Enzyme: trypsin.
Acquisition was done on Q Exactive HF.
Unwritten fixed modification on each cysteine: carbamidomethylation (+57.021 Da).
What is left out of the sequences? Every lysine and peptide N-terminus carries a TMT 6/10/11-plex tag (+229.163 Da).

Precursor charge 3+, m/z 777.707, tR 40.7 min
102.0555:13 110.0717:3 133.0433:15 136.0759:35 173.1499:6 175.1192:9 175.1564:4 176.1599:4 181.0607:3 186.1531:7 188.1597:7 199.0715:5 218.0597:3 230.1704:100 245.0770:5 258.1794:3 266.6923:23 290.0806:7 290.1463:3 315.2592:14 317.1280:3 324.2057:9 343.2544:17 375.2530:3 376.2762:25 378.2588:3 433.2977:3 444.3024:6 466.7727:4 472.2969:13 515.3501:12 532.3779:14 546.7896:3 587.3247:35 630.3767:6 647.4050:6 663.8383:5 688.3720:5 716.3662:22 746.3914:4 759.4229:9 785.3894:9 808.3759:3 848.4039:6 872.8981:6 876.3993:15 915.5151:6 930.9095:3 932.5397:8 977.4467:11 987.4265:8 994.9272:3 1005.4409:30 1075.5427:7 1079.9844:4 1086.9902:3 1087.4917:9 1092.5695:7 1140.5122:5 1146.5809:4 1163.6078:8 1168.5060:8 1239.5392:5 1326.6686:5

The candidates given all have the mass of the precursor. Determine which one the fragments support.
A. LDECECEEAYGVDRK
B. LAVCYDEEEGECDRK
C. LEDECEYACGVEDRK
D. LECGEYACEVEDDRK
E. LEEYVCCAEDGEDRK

C fits best.

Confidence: 99%
What each peak is: Imm-E 102.0555; Imm-C(cam) 133.0433; Imm-Y 136.0759; internal-CG 218.0597; whole tag 230.1704; internal-ED 245.0770; y2-NH3++ 258.1794; y2++ 266.6923; internal-EC 290.0806; a1 315.2592; internal-CGV 317.1280; y3++ 324.2057; b1 343.2544; y1 376.2762; a2 444.3024; y6++ 466.7727; b2 472.2969; y2-NH3 515.3501; y2 532.3779; y7++ 546.7896; b3 587.3247; y3-NH3 630.3767; y3 647.4050; y9++ 663.8383; a4 688.3720; b4 716.3662; y4-NH3 759.4229; y11++ 808.3759; a5 848.4039; y12++ 872.8981; b5 876.3993; y6-NH3 915.5151; y6 932.5397; a6 977.4467; b6-H2O 987.4265; y14++ 994.9272; b6 1005.4409; y7-NH3 1075.5427; y7 1092.5695; a7 1140.5122; y8-NH3 1146.5809; y8 1163.6078; b7 1168.5060; b8 1239.5392; y9 1326.6686